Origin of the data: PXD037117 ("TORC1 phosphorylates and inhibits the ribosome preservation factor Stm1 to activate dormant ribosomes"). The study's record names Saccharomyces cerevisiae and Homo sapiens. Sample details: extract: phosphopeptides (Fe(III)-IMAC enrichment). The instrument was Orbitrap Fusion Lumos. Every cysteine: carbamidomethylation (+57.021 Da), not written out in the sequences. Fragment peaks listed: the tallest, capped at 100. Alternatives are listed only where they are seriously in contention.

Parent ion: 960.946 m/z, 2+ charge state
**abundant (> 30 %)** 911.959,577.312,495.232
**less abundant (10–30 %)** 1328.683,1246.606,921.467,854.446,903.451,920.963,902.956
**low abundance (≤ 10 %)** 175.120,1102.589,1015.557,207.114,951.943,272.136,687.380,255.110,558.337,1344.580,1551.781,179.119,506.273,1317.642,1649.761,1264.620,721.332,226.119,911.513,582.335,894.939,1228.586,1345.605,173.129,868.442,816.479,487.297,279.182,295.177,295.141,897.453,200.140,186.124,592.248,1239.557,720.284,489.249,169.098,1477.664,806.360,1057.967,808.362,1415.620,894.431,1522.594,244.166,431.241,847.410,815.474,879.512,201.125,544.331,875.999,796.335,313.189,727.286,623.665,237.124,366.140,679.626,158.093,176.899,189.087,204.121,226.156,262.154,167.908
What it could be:
#1 DRPGS[Phospho]PESPLLDAPFSR (99%)
Formula: C80H126N23O30P
Calculated mass: 1919.8779 Da
Share of listed intensity explained: 68%
Bonds covered: 8 of 16
Measured neutral mass: 1919.877 Da
Stretches of unproven order: D1-R2, P3-S5, P6-E7, P9-D12, P14-F15
Assignments: 158.093 is y1-NH3 | 169.098 is int. AP | 175.120 is y1 | 255.110 is b2-NH3 | 262.154 is y2 | 272.136 is b2 | 489.249 is y4-NH3 | 495.232 is b5-H3PO4 | 506.273 is y4 | 577.312 is y5 | 721.332 is b7-H3PO4 | 808.362 is b8-H3PO4 | 854.446 is y16-H3PO4²⁺ | 894.431 is y16-H2O²⁺ | 894.939 is y16-H2O²⁺ iso1 | 911.959 is precursor-H3PO4²⁺ | 951.943 is precursor-H2O²⁺ | 1015.557 is y9 | 1102.589 is y10 | 1246.606 is b12-H3PO4 | 1317.642 is b13-H3PO4 | 1328.683 is y12 | 1344.580 is b12 | 1345.605 is b12 iso1 | 1415.620 is b13 | 1477.664 is y13-H2O | 1551.781 is y15-H3PO4 | 1649.761 is y15